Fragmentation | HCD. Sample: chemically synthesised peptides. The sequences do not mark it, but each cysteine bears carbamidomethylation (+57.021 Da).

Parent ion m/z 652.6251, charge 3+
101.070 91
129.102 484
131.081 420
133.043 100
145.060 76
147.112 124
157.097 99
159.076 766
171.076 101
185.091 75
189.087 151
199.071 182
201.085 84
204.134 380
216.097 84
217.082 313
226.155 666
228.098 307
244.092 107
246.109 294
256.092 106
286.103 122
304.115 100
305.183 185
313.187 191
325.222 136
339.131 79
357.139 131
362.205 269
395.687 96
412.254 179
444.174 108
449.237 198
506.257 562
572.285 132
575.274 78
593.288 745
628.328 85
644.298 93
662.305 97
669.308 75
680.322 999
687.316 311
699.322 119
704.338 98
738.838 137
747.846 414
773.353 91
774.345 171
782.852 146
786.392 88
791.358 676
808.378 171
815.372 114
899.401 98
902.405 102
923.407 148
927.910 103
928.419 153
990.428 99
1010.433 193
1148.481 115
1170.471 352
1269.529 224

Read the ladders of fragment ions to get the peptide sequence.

The precursor ion (m/z 652.6251, charge 3+) has a neutral mass of 1954.853 Da.

For the y series, read from the C-terminus and start from water plus a proton (19.018):
y1 147.112: +128.094 = K
y2 204.134: +57.022 = G
y3 305.183: +101.049 = T
y4 362.205: +57.022 = G
y5 449.237: +87.032 = S
y6 506.257: +57.020 = G
y7 593.288: +87.031 = S
y8 680.322: +87.034 = S
y9 808.378: +128.056 = Q
y10 923.407: +115.029 = D
y11 1010.433: +87.026 = S
y12 1170.471: +160.038 = C(+57.02)
y13 1269.529: +99.058 = V
Last y -> MH+ (whole peptide): 686.33 = a stretch of undetermined residues

Starting from a proton (1.007), the b series reads from the N-terminus:
b2 159.076: +158.069 = a gap consistent with A + S, or G + T
b3 246.109: +87.033 = S
b ion 786.392: +540.283 = a stretch of undetermined residues
b ion 1148.481: +362.089 = a stretch of undetermined residues

b 246.109 plus y 1269.529 differs from the neutral mass plus two protons by 441.23 = a stretch of undetermined residues

From these steps alone: [158.069]S[441.23]VCSDQSSGSGTGK.

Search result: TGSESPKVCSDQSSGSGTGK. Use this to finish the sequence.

158.069: TG, 158.069 by calculation
441.23: ESPK, 441.222 by calculation
Peptide mass: 1954.854 Da (calculated).

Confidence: 0.99
Marked peaks: imm Q 101.070 | y1-H2O 129.102 | a2 131.081 | imm C(cam) 133.043 | int. GS 145.060 | y1 147.112 | int. SP-CO 157.097 | b2 159.076 | int. SP 185.091 | int. SE-CO 189.087 | int. SE-H2O 199.071 | y2 204.134 | int. QS 216.097 | int. SE 217.082 | int. PK 226.155 | b3-H2O 228.098 | int. DQ 244.092 | b3 246.109 | int. SES-H2O 286.103 | int. SES 304.115 | y3 305.183 | int. SPK 313.187 | int. PKV 325.222 | b4-H2O 357.139 | y4 362.205 | y9-H2O(2+) 395.687 | int. SPKV 412.254 | b5-H2O 444.174 | y5 449.237 | y6 506.257 | int. PKVCS 572.285 | y7-H2O 575.274 | y7 593.288 | y8-H2O 662.305 | y8 680.322 | int. PKVCSD 687.316 | y14(2+) 699.322 | y15-H2O(2+) 738.838 | y15(2+) 747.846 | y16-NH3(2+) 782.852 | b8 786.392 | y16(2+) 791.358 | y9 808.378 | y18(2+) 899.401 | y10 923.407 | y19(2+) 927.910 | b9-H2O 928.419 | y11 1010.433 | b11 1148.481 | y12 1170.471 | y13 1269.529